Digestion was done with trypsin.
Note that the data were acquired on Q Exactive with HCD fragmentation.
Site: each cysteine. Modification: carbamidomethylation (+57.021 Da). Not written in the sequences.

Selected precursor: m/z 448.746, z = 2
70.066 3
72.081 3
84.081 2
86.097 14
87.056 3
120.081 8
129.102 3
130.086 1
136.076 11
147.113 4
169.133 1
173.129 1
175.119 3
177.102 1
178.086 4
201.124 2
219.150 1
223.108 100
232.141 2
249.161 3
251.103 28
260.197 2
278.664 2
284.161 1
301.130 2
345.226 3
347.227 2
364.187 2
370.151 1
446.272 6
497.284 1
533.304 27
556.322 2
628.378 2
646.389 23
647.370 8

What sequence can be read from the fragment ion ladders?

The uncharged mass of the precursor at m/z 448.746 (2+) is 895.477 Da.

y ladder, starting at 19.018 for water plus a proton, read from the C-terminus:
y1 175.119: +156.101 = R
y2 232.141: +57.022 = G
y3 345.226: +113.085 = L/I
y4 446.272: +101.046 = T
y5 533.304: +87.032 = S
y6 646.389: +113.085 = L/I
Remainder from the last y ion to MH+: 250.10 = maybe S + Y; order not shown

We read the b series from the N-terminus, starting from a proton (1.007):
b2 251.103: +250.096 = maybe S + Y; order not shown
b3 364.187: +113.084 = L/I

Putting the steps together: <250.096>LSTLGR. This is not a full sequence. Mass does not tell L from I, so L stands for either.

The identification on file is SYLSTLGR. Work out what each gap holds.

250.096 Da is SY, whose residues add up to 250.095.
The whole peptide comes to 895.476 Da, against 895.477 measured.

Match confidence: 0.99
Interpreted peaks: immonium L/I = 86.097, immonium Y = 136.076, int LS-CO = 173.129, y1 = 175.119, int LS = 201.124, a2 = 223.108, y2 = 232.141, b2 = 251.103, y3 = 345.226, b3 = 364.187, y4 = 446.272, y5 = 533.304, y6-H2O = 628.378, y6 = 646.389